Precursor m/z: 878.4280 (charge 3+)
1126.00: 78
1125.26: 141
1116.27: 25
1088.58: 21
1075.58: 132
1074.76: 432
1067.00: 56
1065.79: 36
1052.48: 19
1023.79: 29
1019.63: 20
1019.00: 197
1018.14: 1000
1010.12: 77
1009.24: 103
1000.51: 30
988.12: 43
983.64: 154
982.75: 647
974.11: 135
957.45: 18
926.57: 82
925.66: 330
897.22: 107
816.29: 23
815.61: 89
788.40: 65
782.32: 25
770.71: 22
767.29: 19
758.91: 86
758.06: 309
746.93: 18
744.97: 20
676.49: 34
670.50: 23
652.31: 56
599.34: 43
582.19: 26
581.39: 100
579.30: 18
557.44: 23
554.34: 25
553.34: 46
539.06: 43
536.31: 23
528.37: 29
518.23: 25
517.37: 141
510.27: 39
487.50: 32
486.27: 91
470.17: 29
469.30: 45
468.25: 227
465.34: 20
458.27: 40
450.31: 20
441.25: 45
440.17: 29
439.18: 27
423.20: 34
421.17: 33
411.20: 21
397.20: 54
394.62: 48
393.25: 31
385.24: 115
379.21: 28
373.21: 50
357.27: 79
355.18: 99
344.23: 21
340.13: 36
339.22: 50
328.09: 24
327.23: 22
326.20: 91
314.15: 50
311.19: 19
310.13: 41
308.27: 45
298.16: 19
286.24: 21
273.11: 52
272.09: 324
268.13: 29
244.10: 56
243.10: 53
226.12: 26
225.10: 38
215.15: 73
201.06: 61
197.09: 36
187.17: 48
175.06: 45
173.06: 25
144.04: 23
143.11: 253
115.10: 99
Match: AAELTLANGYDYFVMADRDTQLR
Assignment confidence: 99%
Lower-ranked matches: none found
Calculated monoisotopic mass: 2632.2592 Da
Share of listed intensity explained: 58%
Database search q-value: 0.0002
Order not fixed by the main ion series: F13-D17, R18-D19, T20-L22
Assignments: 175.06 (y1), 517.37 (y4), 788.40 (y6), 676.49 (y11++), 758.06 (y12++), 815.61 (y13++), 897.22 (y14++), 925.66 (y15++), 982.75 (y16++), 1018.14 (y17++), 1074.76 (y18++), 1125.26 (y19++), 143.11 (b2), 272.09 (b3), 385.24 (b4), 486.27 (b5), 599.34 (b6), 670.50 (b7), 1088.58 (y9-NH3), 468.25 (b5-H2O), 581.39 (b6-H2O), 115.10 (a2), 244.10 (a3), 469.30 (b5-H2O M+1), 518.23 (y4 M+1)

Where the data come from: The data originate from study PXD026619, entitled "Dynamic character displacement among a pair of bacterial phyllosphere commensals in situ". Species in the dataset: Rhizobium sp. Leaf68 and Sphingomonas sp. Leaf257. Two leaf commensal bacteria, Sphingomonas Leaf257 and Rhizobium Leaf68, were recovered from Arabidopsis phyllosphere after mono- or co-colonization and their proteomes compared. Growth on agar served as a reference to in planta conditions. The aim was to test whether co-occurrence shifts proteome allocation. Enzymatic digestion was performed using trypsin. Mass spectrometer: Orbitrap Fusion. Fragmentation method: HCD. Fragment tolerance: 0.5 m/z.